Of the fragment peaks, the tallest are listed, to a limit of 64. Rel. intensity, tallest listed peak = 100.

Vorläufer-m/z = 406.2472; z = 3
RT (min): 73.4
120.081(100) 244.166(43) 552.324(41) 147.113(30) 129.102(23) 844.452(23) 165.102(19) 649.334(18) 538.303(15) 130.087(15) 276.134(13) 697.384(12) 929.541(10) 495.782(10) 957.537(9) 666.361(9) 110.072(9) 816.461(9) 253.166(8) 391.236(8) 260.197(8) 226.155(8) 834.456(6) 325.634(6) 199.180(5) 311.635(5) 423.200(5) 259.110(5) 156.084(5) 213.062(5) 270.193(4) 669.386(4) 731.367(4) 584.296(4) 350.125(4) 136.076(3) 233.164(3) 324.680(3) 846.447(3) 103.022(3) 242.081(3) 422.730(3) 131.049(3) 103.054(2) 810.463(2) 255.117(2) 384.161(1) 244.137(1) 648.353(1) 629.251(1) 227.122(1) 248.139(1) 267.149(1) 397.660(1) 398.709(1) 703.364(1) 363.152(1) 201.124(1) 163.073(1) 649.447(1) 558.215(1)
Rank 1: ILRPGGCLFLK
Chance of being right: 99%
Chemical formula: C57H97N15O12S
Precursor mass error: +2.9 ppm
Matched intensity: 51%
Backbone bonds with an ion: 7 of 10
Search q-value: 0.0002
Protein: Anamorsin (Ciapin1, Q8WTY4)
Position in protein: 86-96
Protein's organism: Mus musculus
Observed mass: 1215.720 Da
Residues the ladder does not order: P4-C7
Explained peaks: 120.081 is immonium F | 129.102 is y1-H2O | 130.087 is y1-NH3 | 147.113 is y1 | 199.180 is a2 | 260.197 is y2 | 270.193 is internal LR | 495.782 is y9^2 | 552.324 is y10^2 | 669.386 is a7 | 697.384 is b7 | 810.463 is b8 | 834.456 is y8 | 929.541 is a9 | 957.537 is b9

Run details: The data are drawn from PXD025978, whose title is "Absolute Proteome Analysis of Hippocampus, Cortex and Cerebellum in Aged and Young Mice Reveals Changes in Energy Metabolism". Taxonomy: Mus musculus. Digestion protease: trypsin. Fragmentation: HCD; instrument: Q Exactive HF.